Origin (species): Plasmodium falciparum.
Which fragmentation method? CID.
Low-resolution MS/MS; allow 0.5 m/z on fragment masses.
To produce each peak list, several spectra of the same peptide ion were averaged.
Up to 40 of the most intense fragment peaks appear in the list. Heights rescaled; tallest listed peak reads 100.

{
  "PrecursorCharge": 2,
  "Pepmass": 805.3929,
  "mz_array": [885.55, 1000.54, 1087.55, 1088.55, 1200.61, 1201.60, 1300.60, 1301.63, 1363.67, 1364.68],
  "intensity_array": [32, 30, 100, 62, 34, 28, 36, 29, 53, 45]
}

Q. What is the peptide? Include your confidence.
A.
* FVYISDGLFEEKY	99%

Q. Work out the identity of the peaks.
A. {"y9": 1087.55, "y9 iso1": 1088.55, "y11": 1363.67, "y11 iso1": 1364.68, "b11": 1300.60, "y10": 1200.61, "y7": 885.55, "y8": 1000.54, "b11 iso1": 1301.63, "y10 iso1": 1201.60}

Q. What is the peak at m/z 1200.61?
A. The signal at m/z 1200.61 is annotated y10: the last 10 residues (ISDGLFEEKY), charge 1+.

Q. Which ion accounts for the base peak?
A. The ion y9 gives the peak at m/z 1087.55; it corresponds to the last 9 residues (SDGLFEEKY), charge 1+.

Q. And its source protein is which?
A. Translationally-controlled tumor protein homolog (TCTP, Q8I3Z5), residues 159 to 171.